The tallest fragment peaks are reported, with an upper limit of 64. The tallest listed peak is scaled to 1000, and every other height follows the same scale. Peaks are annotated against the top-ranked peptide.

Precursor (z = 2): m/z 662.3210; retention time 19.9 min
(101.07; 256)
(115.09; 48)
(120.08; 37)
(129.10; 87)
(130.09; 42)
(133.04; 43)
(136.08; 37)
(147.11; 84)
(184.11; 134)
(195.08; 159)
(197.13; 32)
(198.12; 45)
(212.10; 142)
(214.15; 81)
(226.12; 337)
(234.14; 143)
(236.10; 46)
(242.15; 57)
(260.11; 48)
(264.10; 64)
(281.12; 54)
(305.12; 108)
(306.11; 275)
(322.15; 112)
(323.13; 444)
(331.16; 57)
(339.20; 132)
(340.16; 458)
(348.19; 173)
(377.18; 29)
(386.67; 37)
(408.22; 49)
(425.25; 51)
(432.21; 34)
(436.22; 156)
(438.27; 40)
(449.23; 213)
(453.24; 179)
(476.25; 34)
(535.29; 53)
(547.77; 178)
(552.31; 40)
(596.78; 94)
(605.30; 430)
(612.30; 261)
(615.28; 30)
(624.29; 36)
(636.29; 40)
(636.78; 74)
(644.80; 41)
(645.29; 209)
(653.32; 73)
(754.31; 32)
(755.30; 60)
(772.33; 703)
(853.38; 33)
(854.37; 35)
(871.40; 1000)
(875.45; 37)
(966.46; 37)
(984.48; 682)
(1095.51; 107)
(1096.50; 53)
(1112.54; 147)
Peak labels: 147.11 is y1, 234.14 is y2, 348.19 is y3, 449.23 is y4, 612.30 is y5, 772.33 is y6, 386.67 is y6 2+, 871.40 is y7, 984.48 is y8, 1112.54 is y9, 605.30 is y10 2+, 212.10 is b2, 340.16 is b3, 453.24 is b4, 552.31 is b5, 129.10 is y1-H2O, 130.09 is y1-NH3, 331.16 is y3-NH3, 432.21 is y4-NH3, 754.31 is y6-H2O, 755.30 is y6-NH3, 853.38 is y7-H2O, 854.37 is y7-NH3, 966.46 is y8-H2O, 1095.51 is y9-NH3, 547.77 is y9-H2O 2+, 596.78 is y10-NH3 2+, 195.08 is b2-NH3, 322.15 is b3-H2O, 323.13 is b3-NH3, 436.22 is b4-NH3, 535.29 is b5-NH3, 184.11 is a2, 425.25 is a4, 653.32 is precursor-H2O 2+, 198.12 is int. PQ-CO, 214.15 is int. QI-CO, 226.12 is int. PQ, 242.15 is int. QI, 260.11 is int. VC(+57.02), 339.20 is int. PQI, 438.27 is int. PQIV, 101.07 is Imm-Q, 133.04 is Imm-C(cam), 136.08 is Imm-Y
Shortlist:
- NPQIVC(+57.02)YTNSK, probability 99%
Modifications: carbamidomethylation on C6 | Molecular formula: C56H90N16O19S | Precursor mass error: -1.1 ppm | Bonds covered: 10 of 10 | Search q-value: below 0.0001 | From protein: Uncharacterized protein (NEZAVI_LOCUS14726, A0A9P0MYA5)

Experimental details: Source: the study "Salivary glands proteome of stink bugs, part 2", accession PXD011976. The sample material stems from Nezara viridula. The sample: material: salivary glands; sex and stage: mature female; extract: soluble protein extract, trypsin digest. enzyme=trypsin. The data come from Q Exactive Plus.